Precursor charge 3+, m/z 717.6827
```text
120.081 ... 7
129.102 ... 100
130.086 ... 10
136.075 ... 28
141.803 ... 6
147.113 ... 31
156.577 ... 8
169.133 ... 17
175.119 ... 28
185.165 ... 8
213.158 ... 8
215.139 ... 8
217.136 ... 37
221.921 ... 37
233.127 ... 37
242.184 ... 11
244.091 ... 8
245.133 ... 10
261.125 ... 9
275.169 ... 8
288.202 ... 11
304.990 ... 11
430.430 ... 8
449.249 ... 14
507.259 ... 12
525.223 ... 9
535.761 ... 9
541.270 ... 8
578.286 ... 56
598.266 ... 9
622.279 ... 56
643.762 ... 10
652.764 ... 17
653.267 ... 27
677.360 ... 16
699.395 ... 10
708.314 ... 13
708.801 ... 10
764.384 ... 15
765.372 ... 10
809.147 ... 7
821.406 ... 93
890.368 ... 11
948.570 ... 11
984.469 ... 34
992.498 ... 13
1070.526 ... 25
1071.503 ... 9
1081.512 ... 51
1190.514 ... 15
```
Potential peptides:
#1 TPLHPPPSQDPYGSVSQTSR, probability 0.90
Chemical formula: C93H143N27O32 | Calculated monoisotopic mass: 2150.0392 Da | Explained intensity: 43% | Bond coverage: 8 of 19 | Source protein: Histone-lysine N-methyltransferase 2C (Kmt2c, Q8BRH4) | Species: Mus musculus | Neutral mass: 2150.026 Da | Stretches of unproven order: T1-H4, P5-D10, S16-S19
Explained peaks: y8 = 821.406 | y5 = 578.286 | int PPPSQD = 622.279 | y10 = 1081.512 | y9 = 984.469 | y1 = 175.119 | immonium Y = 136.075 | b10 = 1070.526 | y6 = 677.360 | y7 = 764.384 | b4 = 449.249 | b10²⁺ = 535.761 | y10²⁺ = 541.270

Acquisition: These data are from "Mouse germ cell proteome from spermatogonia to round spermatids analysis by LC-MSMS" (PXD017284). The sample was prepared from Mus musculus. Experimental condition: material: male germ cells; fraction: fraction 2. Digestion of the proteins employed trypsin. Instrument: Q Exactive HF (fragmentation by HCD).